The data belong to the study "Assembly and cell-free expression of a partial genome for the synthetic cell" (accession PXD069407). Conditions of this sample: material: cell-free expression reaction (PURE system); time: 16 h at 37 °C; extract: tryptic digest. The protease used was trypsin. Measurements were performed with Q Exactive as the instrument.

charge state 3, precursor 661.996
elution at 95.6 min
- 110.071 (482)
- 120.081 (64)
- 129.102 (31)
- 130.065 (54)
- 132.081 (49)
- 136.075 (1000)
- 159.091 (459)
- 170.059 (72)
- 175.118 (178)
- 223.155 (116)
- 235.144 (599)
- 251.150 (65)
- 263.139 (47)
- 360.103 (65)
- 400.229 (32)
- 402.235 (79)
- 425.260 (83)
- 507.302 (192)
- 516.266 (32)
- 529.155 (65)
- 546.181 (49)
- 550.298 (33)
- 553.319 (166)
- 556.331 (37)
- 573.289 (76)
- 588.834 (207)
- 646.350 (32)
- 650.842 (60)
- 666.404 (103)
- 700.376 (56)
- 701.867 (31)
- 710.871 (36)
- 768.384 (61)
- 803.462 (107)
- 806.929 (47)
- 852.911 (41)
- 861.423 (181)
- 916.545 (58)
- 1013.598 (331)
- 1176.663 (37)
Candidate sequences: {"YVWDEDYPLHIQHIR": 0.99}
Molecular formula: C93H130N24O25 | Monoisotopic mass: 1982.9639 Da | Bonds covered: 12 of 14
Interpreted peaks:
- 110.071 (482) <imm(H)>
- 120.081 (64) <none>
- 129.102 (31) <none>
- 130.065 (54) <none>
- 132.081 (49) <none>
- 136.075 (1000) <imm(Y)>
- 159.091 (459) <imm(W)>
- 170.059 (72) <none>
- 175.118 (178) <y1>
- 223.155 (116) <internal LH-CO>
- 235.144 (599) <a2>
- 251.150 (65) <internal LH>
- 263.139 (47) <b2>
- 360.103 (65) <internal DED>
- 400.229 (32) <none>
- 402.235 (79) <y6 2+>
- 425.260 (83) <y3>
- 507.302 (192) <y8 2+>
- 516.266 (32) <internal HIQH>
- 529.155 (65) <none>
- 546.181 (49) <internal WDED>
- 550.298 (33) <none>
- 553.319 (166) <y4>
- 556.331 (37) <none>
- 573.289 (76) <none>
- 588.834 (207) <y9 2+>
- 646.350 (32) <y10 2+>
- 650.842 (60) <none>
- 666.404 (103) <y5>
- 700.376 (56) <none>
- 701.867 (31) <y11-H2O 2+>
- 710.871 (36) <y11 2+>
- 768.384 (61) <y12 2+>
- 803.462 (107) <y6>
- 806.929 (47) <none>
- 852.911 (41) <y13-NH3 2+>
- 861.423 (181) <y13 2+>
- 916.545 (58) <y7>
- 1013.598 (331) <y8>
- 1176.663 (37) <y9>